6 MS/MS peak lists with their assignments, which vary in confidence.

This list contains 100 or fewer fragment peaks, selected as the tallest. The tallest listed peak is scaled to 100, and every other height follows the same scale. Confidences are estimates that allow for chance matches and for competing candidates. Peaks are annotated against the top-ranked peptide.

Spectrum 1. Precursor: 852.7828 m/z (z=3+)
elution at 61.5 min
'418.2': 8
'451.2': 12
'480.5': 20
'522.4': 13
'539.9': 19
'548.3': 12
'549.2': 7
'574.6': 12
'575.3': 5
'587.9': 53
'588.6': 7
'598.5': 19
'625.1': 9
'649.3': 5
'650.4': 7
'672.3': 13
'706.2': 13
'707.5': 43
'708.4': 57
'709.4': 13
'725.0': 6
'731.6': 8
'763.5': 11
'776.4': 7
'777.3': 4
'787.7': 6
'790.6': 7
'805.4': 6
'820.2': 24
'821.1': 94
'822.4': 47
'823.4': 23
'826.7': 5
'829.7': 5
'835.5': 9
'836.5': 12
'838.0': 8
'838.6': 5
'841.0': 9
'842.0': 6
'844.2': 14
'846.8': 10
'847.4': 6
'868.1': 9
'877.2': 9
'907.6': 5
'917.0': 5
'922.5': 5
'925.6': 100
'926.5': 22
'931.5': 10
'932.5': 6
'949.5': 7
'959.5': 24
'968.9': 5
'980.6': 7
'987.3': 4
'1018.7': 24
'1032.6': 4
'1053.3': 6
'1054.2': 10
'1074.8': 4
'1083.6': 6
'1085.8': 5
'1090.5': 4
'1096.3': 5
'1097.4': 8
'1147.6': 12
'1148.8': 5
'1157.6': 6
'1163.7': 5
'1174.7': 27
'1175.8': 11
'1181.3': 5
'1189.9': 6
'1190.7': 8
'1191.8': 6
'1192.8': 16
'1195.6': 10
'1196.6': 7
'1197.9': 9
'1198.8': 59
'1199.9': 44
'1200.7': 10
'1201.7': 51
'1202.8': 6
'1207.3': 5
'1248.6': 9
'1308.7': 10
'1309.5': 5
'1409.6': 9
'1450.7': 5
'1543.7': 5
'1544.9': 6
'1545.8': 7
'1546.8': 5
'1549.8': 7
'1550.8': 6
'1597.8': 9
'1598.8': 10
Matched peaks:
y1: 451.2
y2: 522.4
y3: 650.4
y4: 707.5
y5: 822.4
y6: 959.5
y6^2+: 480.5
y7: 1090.5
y8: 1147.6
y9: 1248.6
y9^2+: 625.1
y17^2+: 1032.6
b4: 708.4
b7: 949.5
b9: 1195.6
b9^2+: 598.5
b10: 1308.7
b11: 1409.6
b13: 1597.8
b14^2+: 868.1
b15^2+: 925.6
y10-H2O^2+: 672.3
b7-H2O: 931.5
parent-H2O^3+: 846.8
b4 isotope: 709.4
y5 isotope: 823.4
b9 isotope: 1196.6
b10 isotope: 1309.5
b13 isotope: 1598.8
Sequence: [TMTpro]-STTNPGSFVLTGMHN[Deamidated]GQAK[TMTpro]
How sure: confident
Competing matches: n/a
Calculated monoisotopic mass: 2555.3299 Da
Share of listed intensity explained: 38%
Protein's organism: Homo sapiens

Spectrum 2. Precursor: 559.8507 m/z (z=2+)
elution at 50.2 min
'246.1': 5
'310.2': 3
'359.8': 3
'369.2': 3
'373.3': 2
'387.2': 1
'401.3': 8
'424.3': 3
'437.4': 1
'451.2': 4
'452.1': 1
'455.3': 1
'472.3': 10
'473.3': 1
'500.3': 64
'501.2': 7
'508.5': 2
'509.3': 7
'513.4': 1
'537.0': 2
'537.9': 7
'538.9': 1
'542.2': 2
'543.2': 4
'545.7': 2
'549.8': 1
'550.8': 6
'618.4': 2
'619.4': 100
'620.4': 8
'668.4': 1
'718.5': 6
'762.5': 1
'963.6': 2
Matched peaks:
y1: 451.2
y3: 619.4
y4: 718.5
y4^2+: 359.8
b4: 401.3
b5: 500.3
b7: 668.4
a4: 373.3
a5: 472.3
parent-H2O^2+: 550.8
y1 isotope: 452.1
b5 isotope: 501.2
y3 isotope: 620.4
Sequence: VMGLVPAK[TMTpro]
How sure: possible
Competing matches: n/a

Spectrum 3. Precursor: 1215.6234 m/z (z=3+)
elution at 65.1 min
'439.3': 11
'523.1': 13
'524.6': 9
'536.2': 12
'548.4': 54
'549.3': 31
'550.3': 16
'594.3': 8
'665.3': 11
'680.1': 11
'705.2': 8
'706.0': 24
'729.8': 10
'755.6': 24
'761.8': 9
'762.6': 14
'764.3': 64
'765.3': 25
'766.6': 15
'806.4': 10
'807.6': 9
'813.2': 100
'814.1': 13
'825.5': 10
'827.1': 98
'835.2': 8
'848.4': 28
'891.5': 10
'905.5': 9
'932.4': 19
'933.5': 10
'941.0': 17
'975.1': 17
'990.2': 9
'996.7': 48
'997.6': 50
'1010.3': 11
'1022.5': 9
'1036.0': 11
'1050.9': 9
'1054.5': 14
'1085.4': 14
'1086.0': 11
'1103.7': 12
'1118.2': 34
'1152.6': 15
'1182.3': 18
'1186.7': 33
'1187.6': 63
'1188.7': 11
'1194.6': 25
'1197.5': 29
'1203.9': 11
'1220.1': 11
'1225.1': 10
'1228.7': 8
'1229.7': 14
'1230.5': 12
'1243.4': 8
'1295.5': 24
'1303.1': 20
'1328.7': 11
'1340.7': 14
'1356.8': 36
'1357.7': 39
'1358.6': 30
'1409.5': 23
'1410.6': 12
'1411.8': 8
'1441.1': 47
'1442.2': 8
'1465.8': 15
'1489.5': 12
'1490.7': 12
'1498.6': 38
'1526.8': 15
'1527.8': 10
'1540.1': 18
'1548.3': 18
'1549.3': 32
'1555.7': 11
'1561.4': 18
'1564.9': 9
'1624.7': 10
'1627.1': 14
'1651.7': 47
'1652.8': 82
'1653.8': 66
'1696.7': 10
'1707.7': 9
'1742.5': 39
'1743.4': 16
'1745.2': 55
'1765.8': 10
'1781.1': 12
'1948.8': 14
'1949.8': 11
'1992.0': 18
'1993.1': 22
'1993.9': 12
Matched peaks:
y7^2+: 439.3
y13: 1357.7
y15: 1555.7
y16: 1652.8
y16^2+: 827.1
y17: 1781.1
y19^2+: 975.1
y24^2+: 1229.7
y28^2+: 1441.1
y29^2+: 1490.7
y31^2+: 1561.4
b3: 594.3
b4: 665.3
b5: 764.3
b9: 1186.7
b12^2+: 755.6
b13: 1624.7
b13^2+: 813.2
b14^2+: 848.4
b16^2+: 932.4
b17: 1992.0
b17^2+: 996.7
b25^2+ or y13-NH3: 1340.7
b5 isotope: 765.3
y13 isotope: 1358.6
y16 isotope: 1653.8
b17 isotope: 1993.1
Sequence: [TMTpro]-AFAAVPTSHPPEDAPAQPPTPGPAASPEQ[Deamidated]LSFR via the M+1 peak
How sure: probable
Competing matches: n/a
Calculated monoisotopic mass: 3642.8279 Da
Share of listed intensity explained: 41%
Protein's organism: Homo sapiens

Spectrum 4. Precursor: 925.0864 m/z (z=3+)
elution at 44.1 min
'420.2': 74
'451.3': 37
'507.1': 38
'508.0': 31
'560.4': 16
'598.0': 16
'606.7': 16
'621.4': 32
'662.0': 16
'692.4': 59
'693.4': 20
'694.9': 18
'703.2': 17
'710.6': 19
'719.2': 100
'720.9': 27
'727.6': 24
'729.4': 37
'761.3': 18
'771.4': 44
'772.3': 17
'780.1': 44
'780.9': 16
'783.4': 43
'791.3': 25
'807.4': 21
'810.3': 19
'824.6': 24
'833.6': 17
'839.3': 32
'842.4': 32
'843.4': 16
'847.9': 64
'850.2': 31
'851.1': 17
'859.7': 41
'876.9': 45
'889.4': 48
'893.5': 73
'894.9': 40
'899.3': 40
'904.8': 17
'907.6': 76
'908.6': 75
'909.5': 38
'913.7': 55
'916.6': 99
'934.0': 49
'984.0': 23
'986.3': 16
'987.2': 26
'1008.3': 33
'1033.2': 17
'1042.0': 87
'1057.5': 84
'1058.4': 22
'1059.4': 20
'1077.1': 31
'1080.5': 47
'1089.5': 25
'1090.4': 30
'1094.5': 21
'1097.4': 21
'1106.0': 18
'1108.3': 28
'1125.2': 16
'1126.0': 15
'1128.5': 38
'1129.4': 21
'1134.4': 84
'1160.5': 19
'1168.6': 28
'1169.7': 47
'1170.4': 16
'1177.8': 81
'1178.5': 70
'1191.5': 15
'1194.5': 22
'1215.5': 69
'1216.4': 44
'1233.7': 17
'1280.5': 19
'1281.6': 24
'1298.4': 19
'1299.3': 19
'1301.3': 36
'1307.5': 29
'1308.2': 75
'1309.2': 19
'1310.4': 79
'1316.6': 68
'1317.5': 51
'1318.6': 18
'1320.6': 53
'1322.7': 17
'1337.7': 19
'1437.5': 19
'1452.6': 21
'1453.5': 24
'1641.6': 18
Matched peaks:
y5: 507.1
y8: 899.3
y9: 986.3
y10: 1057.5
y11: 1128.5
y12: 1215.5
y13: 1316.6
y14: 1453.5
y14^2+: 727.6
b5: 761.3
b6: 889.4
b8: 1089.5
b10: 1233.7
b11: 1320.6
b12^2+: 729.4
b13^2+: 780.1
b16^2+: 894.9
b20^2+: 1134.4
b20-H2O^2+: 1125.2
y4 or b1: 420.2
b21-H2O^2+ or y24-H2O^2+: 1168.6
y24^2+ or b21^2+: 1177.8
y10 isotope: 1058.4
y11 isotope: 1129.4
y12 isotope: 1216.4
y13 isotope: 1317.5
Sequence: [TMTpro]-N[Deamidated]GLGNQLSSGSHTSAASQC[Methylthio]DSASSR
How sure: likely
Competing matches: [TMTpro]-NGLGN[Deamidated]QLSSGSHTSAASQC[Methylthio]DSASSR (unlikely)
The fragments leave the site open.
Protein's organism: Homo sapiens

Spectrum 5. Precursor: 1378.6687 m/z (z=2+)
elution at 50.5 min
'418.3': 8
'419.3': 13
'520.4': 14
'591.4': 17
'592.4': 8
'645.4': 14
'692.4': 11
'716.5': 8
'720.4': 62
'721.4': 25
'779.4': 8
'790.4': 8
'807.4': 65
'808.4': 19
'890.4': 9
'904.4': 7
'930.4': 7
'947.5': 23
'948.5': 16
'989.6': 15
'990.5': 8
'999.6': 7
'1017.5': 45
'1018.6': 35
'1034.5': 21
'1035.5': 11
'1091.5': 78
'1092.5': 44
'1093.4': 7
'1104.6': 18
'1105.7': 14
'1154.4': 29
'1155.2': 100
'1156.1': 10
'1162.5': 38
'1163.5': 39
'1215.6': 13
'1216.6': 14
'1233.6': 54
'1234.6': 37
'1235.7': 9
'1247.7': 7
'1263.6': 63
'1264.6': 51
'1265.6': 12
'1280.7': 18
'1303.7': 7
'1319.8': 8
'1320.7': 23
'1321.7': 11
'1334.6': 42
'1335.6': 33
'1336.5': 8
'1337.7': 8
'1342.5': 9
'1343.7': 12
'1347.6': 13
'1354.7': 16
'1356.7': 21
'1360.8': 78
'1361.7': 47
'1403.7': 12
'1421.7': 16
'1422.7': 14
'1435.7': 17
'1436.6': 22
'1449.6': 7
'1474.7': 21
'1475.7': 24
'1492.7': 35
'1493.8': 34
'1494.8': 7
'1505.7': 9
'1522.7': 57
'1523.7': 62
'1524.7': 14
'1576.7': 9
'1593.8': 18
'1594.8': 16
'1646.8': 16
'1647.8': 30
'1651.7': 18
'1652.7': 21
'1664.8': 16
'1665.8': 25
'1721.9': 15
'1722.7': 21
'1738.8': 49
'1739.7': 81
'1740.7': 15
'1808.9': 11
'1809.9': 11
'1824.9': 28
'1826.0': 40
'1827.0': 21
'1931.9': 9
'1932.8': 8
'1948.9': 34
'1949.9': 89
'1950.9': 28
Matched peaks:
y4: 418.3
y6: 645.4
y7: 716.5
y9: 890.4
y10: 947.5
y11: 1034.5
y12: 1091.5
y13: 1162.5
y14: 1263.6
y15: 1334.6
y16: 1435.7
y17: 1522.7
y18: 1651.7
y19: 1738.8
y21: 1948.9
b1: 419.3
b2: 520.4
b3: 591.4
b4: 720.4
b5: 807.4
b6: 904.4
b7: 1017.5
b8: 1104.6
b9: 1233.6
b10: 1320.7
b11: 1421.7
b12: 1492.7
b13: 1593.8
b14: 1664.8
b15: 1721.9
b16: 1808.9
y10-NH3: 930.4
y17-NH3: 1505.7
y21-NH3: 1931.9
b5-NH3: 790.4
b7-H2O: 999.6
b9-H2O: 1215.6
b9-NH3: 1216.6
b10-NH3: 1303.7
b11-H2O: 1403.7
b12-H2O: 1474.7
b12-NH3: 1475.7
b13-NH3: 1576.7
b14-H2O: 1646.8
b14-NH3: 1647.8
a4: 692.4
a5: 779.4
a7: 989.6
b3 isotope: 592.4
b4 isotope: 721.4
b5 isotope: 808.4
y10 isotope: 948.5
b7 isotope: 1018.6
y11 isotope: 1035.5
y12 isotope: 1092.5
b8 isotope: 1105.7
b9 isotope: 1234.6
y14 isotope: 1264.6
b10 isotope: 1321.7
y15 isotope: 1335.6
b11 isotope: 1422.7
b12 isotope: 1493.8
y17 isotope: 1523.7
b13 isotope: 1594.8
y18 isotope: 1652.7
b16 isotope: 1809.9
y21-NH3 isotope: 1932.8
Sequence: [TMTpro]-NTAESPISESTATAGSGSSANLDAGR via the M+1 peak
How sure: confident
Competing matches: n/a
Calculated monoisotopic mass: 2754.3229 Da
Share of listed intensity explained: 65%
Protein's organism: Homo sapiens

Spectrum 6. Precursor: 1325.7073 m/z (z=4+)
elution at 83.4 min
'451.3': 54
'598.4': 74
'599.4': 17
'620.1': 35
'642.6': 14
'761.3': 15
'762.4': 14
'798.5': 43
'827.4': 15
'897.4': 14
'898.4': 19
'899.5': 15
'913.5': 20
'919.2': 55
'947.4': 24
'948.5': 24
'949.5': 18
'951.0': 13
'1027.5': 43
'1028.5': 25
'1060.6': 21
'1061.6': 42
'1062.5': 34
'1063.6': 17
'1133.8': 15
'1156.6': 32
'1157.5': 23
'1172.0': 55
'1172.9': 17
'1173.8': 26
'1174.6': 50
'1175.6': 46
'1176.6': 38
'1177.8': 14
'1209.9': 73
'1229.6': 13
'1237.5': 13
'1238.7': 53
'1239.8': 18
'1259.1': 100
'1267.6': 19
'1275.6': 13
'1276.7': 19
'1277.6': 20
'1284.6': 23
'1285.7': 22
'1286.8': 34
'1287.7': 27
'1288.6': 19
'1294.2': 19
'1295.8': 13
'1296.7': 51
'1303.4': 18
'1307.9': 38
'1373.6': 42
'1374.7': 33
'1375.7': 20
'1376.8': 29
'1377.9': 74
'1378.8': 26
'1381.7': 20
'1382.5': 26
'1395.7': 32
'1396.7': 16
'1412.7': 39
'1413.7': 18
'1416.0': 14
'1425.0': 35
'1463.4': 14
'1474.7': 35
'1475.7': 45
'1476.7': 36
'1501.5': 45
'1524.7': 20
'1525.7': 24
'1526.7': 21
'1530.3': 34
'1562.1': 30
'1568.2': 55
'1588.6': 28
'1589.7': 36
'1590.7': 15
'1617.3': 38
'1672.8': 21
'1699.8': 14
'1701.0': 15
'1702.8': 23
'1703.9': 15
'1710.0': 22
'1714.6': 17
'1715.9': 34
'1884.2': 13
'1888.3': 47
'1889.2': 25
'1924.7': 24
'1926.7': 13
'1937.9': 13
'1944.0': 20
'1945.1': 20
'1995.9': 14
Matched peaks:
y1: 451.3
y2: 598.4
y4: 798.5
y5: 913.5
y6: 1027.5
y7: 1156.6
y8: 1284.6
y9: 1412.7
y10: 1525.7
y11: 1672.8
y13^2+: 951.0
b6: 1238.7
b6^2+: 620.1
b18^2+: 1377.9
b23^2+: 1699.8
b23^3+: 1133.8
b24^3+: 1172.0
b25^3+: 1209.9
b27^2+: 1944.0
b27^3+: 1296.7
b30^3+: 1425.0
b33^3+: 1530.3
b34^3+: 1568.2
y8-NH3: 1267.6
y9-NH3: 1395.7
y2 isotope: 599.4
y6 isotope: 1028.5
y7 isotope: 1157.5
b6 isotope: 1239.8
y8 isotope: 1285.7
y9-NH3 isotope: 1396.7
y9 isotope: 1413.7
y10 isotope: 1526.7
Sequence: [TMTpro]-VDTGK[TMTpro]EPPVGTTTSTQNK[TMTpro]PMTWEDIFIQQENDSIFK[TMTpro] via the M+1 peak
How sure: confident
Competing matches: n/a
Calculated monoisotopic mass: 5297.7912 Da
Share of listed intensity explained: 39%
Protein's organism: Homo sapiens

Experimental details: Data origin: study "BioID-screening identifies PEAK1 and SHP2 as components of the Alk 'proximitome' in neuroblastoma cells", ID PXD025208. Organism of origin: Homo sapiens. The study used BioID proximity labelling to identify proteins near the receptor tyrosine kinase ALK in neuroblastoma cells. Cells expressing inducible ALK-BirA* fusions were stimulated with ALKAL ligands with or without the ALK inhibitor lorlatinib. Biotinylated proteins were pulled down and quantified by TMT multiplexing. Experimental condition: strain: neuroblastoma cell line expressing inducible ALK-BirA*; material: cells; extract: streptavidin pull-down of biotinylated proteins. Enzymatic digestion was performed using trypsin. Acquired on Orbitrap Fusion Lumos with CID. MS2 resolution: low (0.5 m/z tolerance).